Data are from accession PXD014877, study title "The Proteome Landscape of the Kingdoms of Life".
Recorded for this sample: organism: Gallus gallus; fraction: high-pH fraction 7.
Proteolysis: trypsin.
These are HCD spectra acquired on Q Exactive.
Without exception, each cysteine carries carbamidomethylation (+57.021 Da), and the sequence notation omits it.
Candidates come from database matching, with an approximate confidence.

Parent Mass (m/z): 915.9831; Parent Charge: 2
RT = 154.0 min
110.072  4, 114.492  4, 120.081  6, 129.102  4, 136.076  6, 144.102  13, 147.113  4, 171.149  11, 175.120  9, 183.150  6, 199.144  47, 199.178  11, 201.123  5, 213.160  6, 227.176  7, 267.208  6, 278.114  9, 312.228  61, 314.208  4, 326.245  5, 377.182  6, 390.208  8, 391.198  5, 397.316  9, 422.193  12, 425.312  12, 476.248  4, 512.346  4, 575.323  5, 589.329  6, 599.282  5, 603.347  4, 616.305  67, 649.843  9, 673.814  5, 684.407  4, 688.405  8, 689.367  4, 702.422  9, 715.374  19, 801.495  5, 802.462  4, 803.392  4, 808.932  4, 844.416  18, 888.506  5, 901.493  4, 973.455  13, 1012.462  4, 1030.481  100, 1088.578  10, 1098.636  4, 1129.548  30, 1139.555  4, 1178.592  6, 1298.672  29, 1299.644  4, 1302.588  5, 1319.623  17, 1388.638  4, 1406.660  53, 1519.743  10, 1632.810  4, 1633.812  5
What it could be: {"VVLISW[Trp->Kynurenin]VGEEVPESQR": "90%"}
Monoisotopic mass: 1829.9523 Da
Error: -0.4 ppm
Intensity explained: 76%
Bond coverage: 12 of 15
Taxon: Gallus gallus
Observed mass: 1829.952 Da
Annotation: {"175.12": "y1", "390.21": "y3", "616.31": "y5", "715.37": "y6", "844.42": "y7", "973.46": "y8", "1030.48": "y9", "1129.55": "y10", "1319.62": "y11", "1406.66": "y12", "1519.74": "y13", "1632.81": "y14", "199.14": "b2", "312.23": "b3", "425.31": "b4", "512.35": "b5", "702.42": "b6", "801.50": "b7", "599.28": "y5-NH3", "1012.46": "y9-H2O", "1302.59": "y11-NH3", "1388.64": "y12-H2O", "684.41": "b6-H2O", "171.15": "a2", "397.32": "a4", "199.18": "internal LI-CO", "201.12": "internal IS", "213.16": "internal VL", "227.18": "internal LI", "278.11": "internal SW[Trp->Kynurenin]", "314.21": "internal LIS", "326.25": "internal VLI", "377.18": "internal SW[Trp->Kynurenin]V", "391.20": "internal ISW[Trp->Kynurenin]", "1633.81": "y14 isotope"}